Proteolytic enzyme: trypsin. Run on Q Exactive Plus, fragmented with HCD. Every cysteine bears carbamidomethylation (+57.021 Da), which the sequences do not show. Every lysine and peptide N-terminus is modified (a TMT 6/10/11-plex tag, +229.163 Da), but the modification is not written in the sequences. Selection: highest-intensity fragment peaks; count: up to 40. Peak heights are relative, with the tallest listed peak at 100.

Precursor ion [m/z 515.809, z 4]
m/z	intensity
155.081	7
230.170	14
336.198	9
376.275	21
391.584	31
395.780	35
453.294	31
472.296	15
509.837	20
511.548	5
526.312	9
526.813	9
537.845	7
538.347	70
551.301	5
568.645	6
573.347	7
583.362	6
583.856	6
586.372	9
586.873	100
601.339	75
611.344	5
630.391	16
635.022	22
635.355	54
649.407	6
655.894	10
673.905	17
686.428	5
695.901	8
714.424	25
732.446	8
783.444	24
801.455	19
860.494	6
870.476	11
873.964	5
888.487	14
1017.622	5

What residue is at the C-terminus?
It is lysine (K).

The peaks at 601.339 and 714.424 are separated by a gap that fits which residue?
The gap amounts to 113.085; the matching residue is leucine or isoleucine (L/I) at residue mass 113.084.

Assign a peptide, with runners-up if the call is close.
LEEISSPGLDGKK, probability 0.99

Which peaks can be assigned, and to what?
586.873 y7++; 601.339 b3+; 538.347 y6++; 395.780 y3++; 391.584 y7+++; 453.294 y4++; 714.424 b4+; 783.444 b5-H2O+; 376.275 y1+; 509.837 y5++; 801.455 b5+; 673.905 y9++; 630.391 y8++; 472.296 b2+; 888.487 b6+; 230.170 tag ion; 870.476 b6-H2O+; 573.347 a3+; 155.081 int. PG; 860.494 a6+; 511.548 parent-NH3++++; 686.428 a4+